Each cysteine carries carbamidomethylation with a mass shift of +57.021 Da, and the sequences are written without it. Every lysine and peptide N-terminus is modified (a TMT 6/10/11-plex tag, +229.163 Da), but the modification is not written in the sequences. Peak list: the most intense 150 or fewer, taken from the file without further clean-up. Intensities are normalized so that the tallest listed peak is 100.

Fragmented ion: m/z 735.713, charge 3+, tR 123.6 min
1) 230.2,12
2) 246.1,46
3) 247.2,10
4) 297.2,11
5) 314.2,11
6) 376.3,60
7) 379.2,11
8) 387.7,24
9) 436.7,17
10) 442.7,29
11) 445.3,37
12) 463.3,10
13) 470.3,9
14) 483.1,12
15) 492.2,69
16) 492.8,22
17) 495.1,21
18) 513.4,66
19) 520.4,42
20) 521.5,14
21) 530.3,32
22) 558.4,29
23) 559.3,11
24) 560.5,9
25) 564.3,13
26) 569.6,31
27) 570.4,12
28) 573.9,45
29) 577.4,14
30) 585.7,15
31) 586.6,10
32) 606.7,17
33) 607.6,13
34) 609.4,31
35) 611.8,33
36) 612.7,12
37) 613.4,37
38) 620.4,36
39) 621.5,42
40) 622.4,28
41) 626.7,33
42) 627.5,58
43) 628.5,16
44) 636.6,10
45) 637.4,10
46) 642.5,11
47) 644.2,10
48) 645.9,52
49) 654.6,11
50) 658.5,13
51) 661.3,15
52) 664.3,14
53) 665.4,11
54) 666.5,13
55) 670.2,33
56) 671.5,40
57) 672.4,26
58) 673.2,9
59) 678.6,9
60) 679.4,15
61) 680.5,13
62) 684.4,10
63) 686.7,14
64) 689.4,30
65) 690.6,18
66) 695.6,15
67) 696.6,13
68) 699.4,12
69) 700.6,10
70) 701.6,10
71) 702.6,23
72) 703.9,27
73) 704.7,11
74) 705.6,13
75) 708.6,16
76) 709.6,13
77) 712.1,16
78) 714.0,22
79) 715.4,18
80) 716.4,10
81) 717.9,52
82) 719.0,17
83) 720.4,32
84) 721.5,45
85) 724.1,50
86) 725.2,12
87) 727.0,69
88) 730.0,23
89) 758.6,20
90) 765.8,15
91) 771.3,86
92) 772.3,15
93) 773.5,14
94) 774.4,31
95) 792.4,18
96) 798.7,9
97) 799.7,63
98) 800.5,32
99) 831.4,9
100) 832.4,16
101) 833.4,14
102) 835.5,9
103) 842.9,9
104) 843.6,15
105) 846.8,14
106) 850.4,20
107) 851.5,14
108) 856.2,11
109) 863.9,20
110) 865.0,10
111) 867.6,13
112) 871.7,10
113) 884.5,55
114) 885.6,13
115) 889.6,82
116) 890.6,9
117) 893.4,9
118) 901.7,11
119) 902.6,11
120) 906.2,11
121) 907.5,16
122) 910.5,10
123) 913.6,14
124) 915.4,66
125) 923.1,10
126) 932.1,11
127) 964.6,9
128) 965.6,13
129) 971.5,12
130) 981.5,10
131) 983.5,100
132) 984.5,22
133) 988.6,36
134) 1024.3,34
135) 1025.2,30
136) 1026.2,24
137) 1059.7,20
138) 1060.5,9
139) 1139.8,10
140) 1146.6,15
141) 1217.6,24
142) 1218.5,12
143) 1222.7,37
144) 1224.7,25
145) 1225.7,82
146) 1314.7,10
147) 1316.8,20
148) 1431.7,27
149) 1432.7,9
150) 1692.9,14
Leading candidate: DGEEE[Dehydrated]IVYAVDFNHK, low, 50%; D[Dehydrated]GEEEIVYAVDFNHK, very low, 20%; DGE[Dehydrated]EEIVYAVDFNHK, very low, 10%; DGEE[Dehydrated]EIVYAVDFNHK, very low, 10%
Source protein: Cleavage and polyadenylation specificity factor subunit 2 (CPSF2, Q9P2I0) | Position in protein: 165-179 | Protein's organism: Homo sapiens
Explained peaks for the first candidate: 376.3 (y_1+) | 445.3 (y_5++) | 492.2 (b_7++) | 513.4 (y_2+) | 530.3 (y_7++) | 573.9 (b_8++) | 609.4 (b_9++ or y_3-H2O+) | 611.8 (y_8++) | 627.5 (y_3+) | 628.5 (y_3+ isotope) | 717.9 (y_10++) | 771.3 (b_5+) | 772.3 (b_5+ isotope) | 773.5 (y_11++) | 774.4 (y_4+) | 884.5 (b_6+) | 885.6 (b_6+ isotope) | 889.6 (y_5+) | 890.6 (y_5+ isotope) | 915.4 (b_14++) | 983.5 (b_7+) | 984.5 (b_7+ isotope) | 988.6 (y_6+) | 1059.7 (y_7+) | 1146.6 (b_8+) | 1217.6 (b_9+) | 1218.5 (b_9+ isotope) | 1222.7 (y_8+) | 1316.8 (b_10+) | 1431.7 (b_11+) | 1432.7 (b_11+ isotope)

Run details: Source organism: Homo sapiens. The sample: run type: fraction series; strain: Jurkat; material: cells; health: T-cell acute lymphoblastic leukemia cell line; time: 4 hours; tmt channels: vehicle (DMSO) x3, ALV1 1 µM, ALV2 1 µM; fraction: 22. Cleavage enzyme: trypsin. Precursors were fragmented using CID; instrument: Orbitrap Fusion Lumos. Low-resolution MS/MS; allow 0.5 m/z on fragment masses.